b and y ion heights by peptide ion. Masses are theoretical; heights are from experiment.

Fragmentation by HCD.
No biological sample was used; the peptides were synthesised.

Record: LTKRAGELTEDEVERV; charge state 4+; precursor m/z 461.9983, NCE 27
(118.086,0.020) y_1|(215.139,0.080) b_2|(251.653,0.110) y_4 2+|(274.187,0.130) y_2|
(378.722,0.040) b_7 2+|(403.230,1.000) y_3|(435.264,0.120) b_8 2+|(485.788,0.200) b_9 2+|
(499.335,0.010) b_4|(502.298,0.620) y_4|(550.309,0.210) b_10 2+|(576.636,0.010) b_15 3+|
(607.822,0.690) b_11 2+|(631.341,0.110) y_5|(672.344,0.260) b_12 2+|(746.368,0.070) y_6|
(756.436,0.060) b_7|(869.520,0.040) b_8|(970.568,0.010) b_9

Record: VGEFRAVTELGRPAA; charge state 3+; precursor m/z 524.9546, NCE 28
(157.097,0.060) b_2|(258.145,0.030) y_3|(286.140,0.020) b_3|(292.679,0.030) y_6 2+|
(330.677,0.020) b_6 2+|(380.211,0.020) b_7 2+|(407.725,0.030) y_8 2+|(430.735,0.020) b_8 2+|
(471.267,0.300) y_5|(495.256,0.030) b_9 2+|(570.828,0.020) y_11 2+|(584.352,0.220) y_6|
(644.362,0.170) y_12 2+|(658.359,0.020) b_12 2+|(660.346,0.070) b_6|(708.883,0.230) y_13 2+|
(713.394,0.110) y_7|(737.394,1.000) y_14 2+|(742.404,0.010) b_14 2+|(759.415,0.090) b_7|
(814.442,0.110) y_8|(860.462,0.040) b_8|(989.505,0.110) b_9

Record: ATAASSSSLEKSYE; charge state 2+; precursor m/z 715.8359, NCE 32
(148.060,0.577) y_1|(173.092,0.711) b_2|(244.129,0.808) b_3|(311.124,0.327) y_2|
(315.166,0.423) b_4|(526.251,0.904) y_4|(655.293,0.481) y_5|(680.317,0.192) y_13 2+|
(768.377,0.135) y_6|(855.409,0.423) y_7|(942.441,0.519) y_8|(1029.474,0.481) y_9|
(1116.505,1.000) y_10|(1120.548,0.308) b_12|(1187.543,0.365) y_11|(1258.580,0.289) y_12

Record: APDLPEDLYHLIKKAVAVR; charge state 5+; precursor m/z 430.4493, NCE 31
(169.097,0.130) b_2|(175.119,0.160) y_1|(274.187,0.060) y_2|(284.124,0.900) b_3|
(322.216,0.170) y_6 2+|(333.234,0.030) y_9 3+|(345.224,0.360) y_3|(378.921,0.310) y_10 3+|
(386.264,0.140) y_7 2+|(397.208,0.650) b_4|(433.275,0.410) y_11 3+|(442.806,0.140) y_8 2+|
(444.293,0.500) y_4|(470.970,0.210) y_12 3+|(494.261,0.300) b_5|(499.348,0.270) y_9 2+|
(509.312,0.440) y_13 3+|(515.330,1.000) y_5|(552.326,0.040) y_14 3+|(567.877,0.550) y_10 2+|
(584.677,0.220) y_15 3+|(643.425,0.390) y_6|(649.409,0.420) y_11 2+|(705.951,0.060) y_12 2+|
(763.464,0.120) y_13 2+|(771.520,0.220) y_7|(827.986,0.090) y_14 2+|(884.604,0.170) y_8|
(997.688,0.070) y_9